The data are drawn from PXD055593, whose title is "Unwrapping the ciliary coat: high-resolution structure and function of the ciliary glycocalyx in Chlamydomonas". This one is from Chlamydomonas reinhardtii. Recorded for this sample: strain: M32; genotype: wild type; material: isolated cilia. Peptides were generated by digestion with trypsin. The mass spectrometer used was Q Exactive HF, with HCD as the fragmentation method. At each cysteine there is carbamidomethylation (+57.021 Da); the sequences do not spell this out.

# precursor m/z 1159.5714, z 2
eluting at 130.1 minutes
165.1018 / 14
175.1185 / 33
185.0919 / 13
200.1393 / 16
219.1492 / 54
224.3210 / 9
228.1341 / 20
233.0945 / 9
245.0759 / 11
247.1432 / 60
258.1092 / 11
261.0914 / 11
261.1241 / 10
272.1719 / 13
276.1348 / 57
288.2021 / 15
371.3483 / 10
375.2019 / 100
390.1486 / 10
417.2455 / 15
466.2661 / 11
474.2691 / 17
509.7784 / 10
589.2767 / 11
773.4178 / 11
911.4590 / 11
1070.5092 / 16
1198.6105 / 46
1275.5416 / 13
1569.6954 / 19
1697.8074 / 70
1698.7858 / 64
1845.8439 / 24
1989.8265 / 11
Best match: VFQVFPESADMRPYGQATFK
Reliability: 0.90
Modified residues: none
Theoretical neutral mass: 2317.1201 Da
Error: +3.5 ppm
Matched intensity: 57%
Bond coverage: 7 of 19
Measured neutral mass: 2317.128 Da
Peak assignments:
  200.1393 internal QV-28
  219.1492 a2
  228.1341 internal QV
  247.1432 b2
  261.1241 internal PY
  276.1348 internal FQ
  375.2019 b3
  466.2661 y4
  474.2691 b4
  911.4590 y8
  1198.6105 y10
  1697.8074 y15